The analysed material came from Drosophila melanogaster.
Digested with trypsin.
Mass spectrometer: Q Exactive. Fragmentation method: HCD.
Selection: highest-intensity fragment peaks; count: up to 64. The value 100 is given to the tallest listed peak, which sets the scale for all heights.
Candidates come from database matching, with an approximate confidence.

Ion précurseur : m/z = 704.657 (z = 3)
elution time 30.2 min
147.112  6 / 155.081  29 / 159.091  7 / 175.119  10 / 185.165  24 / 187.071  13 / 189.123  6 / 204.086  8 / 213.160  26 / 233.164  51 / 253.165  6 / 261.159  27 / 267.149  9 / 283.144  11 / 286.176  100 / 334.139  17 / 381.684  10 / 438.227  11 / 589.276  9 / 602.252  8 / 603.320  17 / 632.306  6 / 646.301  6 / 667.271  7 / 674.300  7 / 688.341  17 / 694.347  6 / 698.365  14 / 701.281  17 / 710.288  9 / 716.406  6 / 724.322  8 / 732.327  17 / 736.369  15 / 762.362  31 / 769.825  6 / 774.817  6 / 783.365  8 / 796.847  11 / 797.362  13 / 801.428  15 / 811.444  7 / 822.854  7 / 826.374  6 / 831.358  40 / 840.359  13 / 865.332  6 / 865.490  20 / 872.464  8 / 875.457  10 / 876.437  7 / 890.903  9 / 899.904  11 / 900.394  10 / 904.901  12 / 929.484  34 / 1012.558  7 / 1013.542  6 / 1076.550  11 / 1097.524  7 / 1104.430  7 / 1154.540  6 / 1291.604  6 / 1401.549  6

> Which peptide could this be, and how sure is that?
FIVNEGHHYGHGDESFPGL (confidence 99%)

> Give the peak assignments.
189.12 [y2] | 233.16 [a2] | 261.16 [b2] | 286.18 [y3] | 603.32 [b5] | 646.30 [b11^2] | 732.33 [b13^2] | 796.85 [b14^2] | 831.36 [b15-H2O^2] | 840.36 [b15^2] | 904.90 [b16-H2O^2] | 1097.52 [b9] | 1154.54 [b10] | 1291.60 [b11]

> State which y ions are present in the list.
y2 and y3.

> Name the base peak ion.
You are looking at y3 at m/z 286.176, which corresponds to the last 3 residues (PGL), charge 1+.

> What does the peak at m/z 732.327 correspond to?
The identity of the m/z 732.327 peak is b13^2: the first 13 residues (FIVNEGHHYGHGD), charge 2+.

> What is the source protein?
Larval serum protein 2 (Lsp2, Q24388), residues 378 to 396.